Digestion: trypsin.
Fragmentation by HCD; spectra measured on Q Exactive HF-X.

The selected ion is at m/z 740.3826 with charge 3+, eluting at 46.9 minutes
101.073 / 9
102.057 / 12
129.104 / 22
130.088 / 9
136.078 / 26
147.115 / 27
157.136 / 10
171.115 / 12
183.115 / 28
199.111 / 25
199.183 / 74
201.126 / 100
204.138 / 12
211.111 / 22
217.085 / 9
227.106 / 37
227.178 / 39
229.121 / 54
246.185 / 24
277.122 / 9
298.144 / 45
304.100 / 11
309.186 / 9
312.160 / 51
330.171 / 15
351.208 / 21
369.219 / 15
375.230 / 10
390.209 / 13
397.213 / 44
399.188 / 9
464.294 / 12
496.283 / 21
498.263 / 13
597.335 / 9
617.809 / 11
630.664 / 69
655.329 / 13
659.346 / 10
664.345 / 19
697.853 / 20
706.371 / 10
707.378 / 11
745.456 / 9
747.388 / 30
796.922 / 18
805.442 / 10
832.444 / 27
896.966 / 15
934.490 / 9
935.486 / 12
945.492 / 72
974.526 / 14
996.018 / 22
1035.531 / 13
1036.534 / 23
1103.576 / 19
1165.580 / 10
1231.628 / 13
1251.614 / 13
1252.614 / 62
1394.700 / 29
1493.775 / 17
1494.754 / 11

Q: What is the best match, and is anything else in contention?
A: EVTPEAVVYQENDELKEVK - firm, 99%

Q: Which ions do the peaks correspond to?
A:
147.115 → y1
246.185 → y2
375.230 → y3
745.456 → y6
974.526 → y8
1103.576 → y9
1231.628 → y10
1394.700 → y11
697.853 → y11^2
1493.775 → y12
747.388 → y12^2
796.922 → y13^2
832.444 → y14^2
896.966 → y15^2
945.492 → y16^2
630.664 → y16^3
996.018 → y17^2
664.345 → y17^3
229.121 → b2
330.171 → b3
129.104 → y1-18
130.088 → y1-17
211.111 → b2-18
312.160 → b3-18
102.057 → a1
201.126 → a2
171.115 → int AV
199.111 → int TP
227.106 → int PE
298.144 → int PEA
397.213 → int PEAV
496.283 → int PEAVV
659.346 → int PEAVVY
101.073 → imm Q
136.078 → imm Y
Likely co-fragmented peptide: LLSETEVDELTTK/2 at m/z 739.40, with b2 227.178, y6 706.371, y7 805.442, y8 934.490, y9 1035.531, y11 1251.614